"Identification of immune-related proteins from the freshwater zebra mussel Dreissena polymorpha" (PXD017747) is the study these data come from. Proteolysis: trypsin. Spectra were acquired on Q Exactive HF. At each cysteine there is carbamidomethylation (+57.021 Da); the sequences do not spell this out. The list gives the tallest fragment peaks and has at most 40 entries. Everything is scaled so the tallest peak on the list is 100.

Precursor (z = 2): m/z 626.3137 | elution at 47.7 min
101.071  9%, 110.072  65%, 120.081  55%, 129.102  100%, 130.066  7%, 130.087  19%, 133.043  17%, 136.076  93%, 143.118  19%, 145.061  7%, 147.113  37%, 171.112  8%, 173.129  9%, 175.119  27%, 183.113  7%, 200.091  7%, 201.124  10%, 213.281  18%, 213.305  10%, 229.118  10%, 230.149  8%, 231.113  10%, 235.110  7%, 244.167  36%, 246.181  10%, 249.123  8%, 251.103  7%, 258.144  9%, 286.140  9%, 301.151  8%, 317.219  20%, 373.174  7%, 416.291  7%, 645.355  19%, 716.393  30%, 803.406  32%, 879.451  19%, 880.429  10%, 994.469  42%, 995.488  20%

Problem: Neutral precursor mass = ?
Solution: 1250.613 Da, obtained as 2 × (m/z − 1.00728).

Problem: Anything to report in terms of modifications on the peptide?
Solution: Negative.

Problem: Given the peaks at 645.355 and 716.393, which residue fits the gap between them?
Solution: The residue matching the gap of 71.038 is alanine (A), residue mass 71.037.

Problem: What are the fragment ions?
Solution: y1 +K 147.113, y2 +V 246.181, y3 +A 317.219, y4 +V 416.291, y6 +ND 645.355, y7 +A 716.393, y8 +Y 879.451, y9 +D 994.469, b2 +SG 145.061, b3 +I 258.144, b4 +D 373.174, y1-H2O 129.102, y1-NH3 130.087, a3 230.149, internal GID 286.140, Imm-Y 136.076

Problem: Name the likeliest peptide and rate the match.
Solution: SGIDYANDVAVK
Est. probability: 99%

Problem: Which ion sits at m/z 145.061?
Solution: mz=145.061; ion=b2; description=the first 2 residues (SG), charge 1+

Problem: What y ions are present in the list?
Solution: y1, y2, y3, y4, y6, y7, y8 and y9.

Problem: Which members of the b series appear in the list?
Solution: b2, b3 and b4.